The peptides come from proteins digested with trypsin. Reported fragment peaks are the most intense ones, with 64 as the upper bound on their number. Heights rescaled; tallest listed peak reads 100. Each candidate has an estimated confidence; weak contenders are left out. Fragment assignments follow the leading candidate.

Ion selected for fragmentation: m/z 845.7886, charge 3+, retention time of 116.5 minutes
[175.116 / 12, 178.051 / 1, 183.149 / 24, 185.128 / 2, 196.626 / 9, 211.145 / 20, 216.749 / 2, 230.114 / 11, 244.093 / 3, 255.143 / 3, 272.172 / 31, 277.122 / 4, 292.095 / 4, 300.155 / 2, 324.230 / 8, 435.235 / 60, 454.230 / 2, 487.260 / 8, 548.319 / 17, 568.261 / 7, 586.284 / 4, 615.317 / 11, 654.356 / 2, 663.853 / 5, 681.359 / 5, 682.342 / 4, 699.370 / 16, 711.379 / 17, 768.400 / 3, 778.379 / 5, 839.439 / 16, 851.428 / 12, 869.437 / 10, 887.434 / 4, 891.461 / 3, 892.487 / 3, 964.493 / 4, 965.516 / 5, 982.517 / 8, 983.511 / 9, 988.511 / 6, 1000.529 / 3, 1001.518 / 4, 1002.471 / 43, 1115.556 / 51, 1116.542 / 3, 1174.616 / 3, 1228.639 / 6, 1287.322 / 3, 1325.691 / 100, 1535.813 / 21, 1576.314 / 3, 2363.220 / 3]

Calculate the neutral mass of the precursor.
Result 2534.344 Da; calc: (m/z − 1.00728) × 3.

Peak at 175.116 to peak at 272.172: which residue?
The residue mass of proline (P) is 97.053, which matches the gap of 97.056.

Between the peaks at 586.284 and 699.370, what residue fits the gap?
Taking the difference yields 113.086, in agreement with leucine or isoleucine (L/I), residue mass 113.084.

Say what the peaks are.
y1 = 175.116; y2 = 272.172; y3 = 435.235; y4 = 548.319; y5 = 711.379; y6 = 839.439; y7 = 1002.471; y8 = 1115.556; y9 = 1228.639; y10 = 1325.691; y12 = 1535.813; b3 = 230.114; b6 = 586.284; b7 = 699.370; b10 = 1000.529; y2-NH3 = 255.143; b7-H2O = 681.359; b7-NH3 = 682.342; b9-H2O = 869.437; b10-H2O = 982.517; b10-NH3 = 983.511; internal LP-CO = 183.149; internal AL = 185.128; internal LP = 211.145; internal DQ = 244.093; internal LM(+31.99) = 277.122; internal M(+31.99)Q = 292.095; internal ALD = 300.155; internal LPL = 324.230; internal PLLM(+31.99) = 487.260; internal PLLM(+31.99)Q = 615.317; internal PLLM(+31.99)QY = 778.379

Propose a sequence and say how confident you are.
SAALDQLSTLPLPLLM(+31.99)QYIYPR - 90%

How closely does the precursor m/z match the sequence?
Calculation gives m/z 845.7891, hence an error of -0.6 ppm.